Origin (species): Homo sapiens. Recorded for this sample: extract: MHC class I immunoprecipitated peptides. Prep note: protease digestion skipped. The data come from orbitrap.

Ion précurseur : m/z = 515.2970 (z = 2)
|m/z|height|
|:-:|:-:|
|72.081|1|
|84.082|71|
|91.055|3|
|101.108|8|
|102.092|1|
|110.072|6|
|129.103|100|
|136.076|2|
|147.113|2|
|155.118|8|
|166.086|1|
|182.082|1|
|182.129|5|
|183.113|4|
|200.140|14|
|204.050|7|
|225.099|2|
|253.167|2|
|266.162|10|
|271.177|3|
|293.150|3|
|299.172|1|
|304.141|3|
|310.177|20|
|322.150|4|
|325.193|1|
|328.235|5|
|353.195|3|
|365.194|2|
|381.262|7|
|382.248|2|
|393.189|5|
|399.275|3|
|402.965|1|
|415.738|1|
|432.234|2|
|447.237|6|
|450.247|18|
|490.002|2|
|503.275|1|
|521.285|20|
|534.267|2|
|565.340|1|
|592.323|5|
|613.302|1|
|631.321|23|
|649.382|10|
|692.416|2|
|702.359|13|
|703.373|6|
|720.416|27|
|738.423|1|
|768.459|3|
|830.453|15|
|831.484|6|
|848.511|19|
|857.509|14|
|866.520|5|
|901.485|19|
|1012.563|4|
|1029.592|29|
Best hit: KAKAPSHKY (confidence 99%)
Mods: none
Calculated monoisotopic mass: 1028.5767 Da
Intensity explained: 61%
Backbone bonds with an ion: 8 of 8
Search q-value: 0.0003
Protein match: Echinoderm microtubule-associated protein-like 4 (EML4, Q9HC35)
Position in protein: 822-830
Precursor neutral mass: 1028.579 Da
Residues whose order the peaks leave open: none
Peaks accounted for: K-NH3 immonium 84.08; prec 1029.59; b7 720.42; y5 631.32; y2 310.18; y8 901.49; b8 848.51; int(PSHK) 450.25; y7 830.45; b2 200.14; y6 702.36; a1 101.11; b4-H2O 381.26; y3 447.24; H immonium 110.07; b8-NH3 831.48; b2-H2O 182.13; b3 328.24; int(APSH) 393.19; b2-NH3 183.11; int(PSH) 322.15; y2-NH3 293.15; b4 399.28; int(AKA) 271.18; int(PSH-H2O) 304.14; int(SHK) 353.20; Y immonium 136.08; b4-NH3 382.25; y4 534.27; y1 182.08